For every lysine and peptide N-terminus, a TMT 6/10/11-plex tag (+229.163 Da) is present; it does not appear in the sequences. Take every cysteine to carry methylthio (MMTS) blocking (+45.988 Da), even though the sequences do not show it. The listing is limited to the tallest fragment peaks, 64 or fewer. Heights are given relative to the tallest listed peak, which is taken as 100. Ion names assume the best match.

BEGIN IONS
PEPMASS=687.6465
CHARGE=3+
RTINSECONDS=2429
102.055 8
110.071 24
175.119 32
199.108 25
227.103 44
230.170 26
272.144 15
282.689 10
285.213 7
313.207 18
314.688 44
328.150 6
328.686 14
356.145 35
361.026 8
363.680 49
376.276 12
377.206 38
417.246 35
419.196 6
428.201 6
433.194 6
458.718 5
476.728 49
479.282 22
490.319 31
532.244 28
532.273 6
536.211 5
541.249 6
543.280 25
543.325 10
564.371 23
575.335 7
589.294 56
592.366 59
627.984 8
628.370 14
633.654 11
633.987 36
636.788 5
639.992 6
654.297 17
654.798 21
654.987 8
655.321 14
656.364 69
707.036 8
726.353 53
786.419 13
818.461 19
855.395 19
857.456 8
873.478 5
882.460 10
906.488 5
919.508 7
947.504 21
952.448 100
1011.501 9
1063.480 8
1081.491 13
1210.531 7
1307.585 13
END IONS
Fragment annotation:
E immonium: 102.055
H immonium: 110.071
y1+: 175.119
PE-CO internal: 199.108
PE internal: 227.103
intact tag: 230.170
PEE internal: 356.145
y6++: 363.680
b1+: 377.206
y3+: 417.246
y7-H2O++: 419.196
y7++: 428.201
y8++: 476.728
y9-H2O++: 532.244
y4+: 532.273
PEHGD internal: 536.211
y9++: 541.249
b3-H3PO4+: 543.280
y5+: 589.294
y11++: 654.297
y11++ iso1: 654.798
precursor-H3PO4+++: 654.987
precursor-H3PO4+++ iso1: 655.321
b4-H3PO4+: 656.364
y6+: 726.353
y7+: 855.395
b6-H3PO4+: 882.460
y8+: 952.448
b7-H3PO4+: 1011.501
y9-H2O+: 1063.480
y9+: 1081.491
y10+: 1210.531
y11+: 1307.585
Potential peptides:
#1 M(+15.99)PS(+79.97)IPEEPEHGDLER	very high
Modified residues: oxidation on M1 and phosphorylation on S3
Formula: C81[13C]4H135N21[15N]O33PS
Bonds covered: 11 of 14
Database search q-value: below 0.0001
Organism: Mus musculus
Observed mass: 2059.918 Da
Order not shown by the fragments: P2-I4, L13-E14

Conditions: The sample under study is from Mus musculus. Recorded for this sample: strain: C57BL/6J; material: quadriceps muscle; extract: TiO2 phosphopeptide enrichment (acetyl-lysine flow-through); sex: male; mixed groups: young, aged, aged + Corylin, pooled reference. The proteins had been digested by trypsin. Acquisition was done on Orbitrap Fusion Lumos.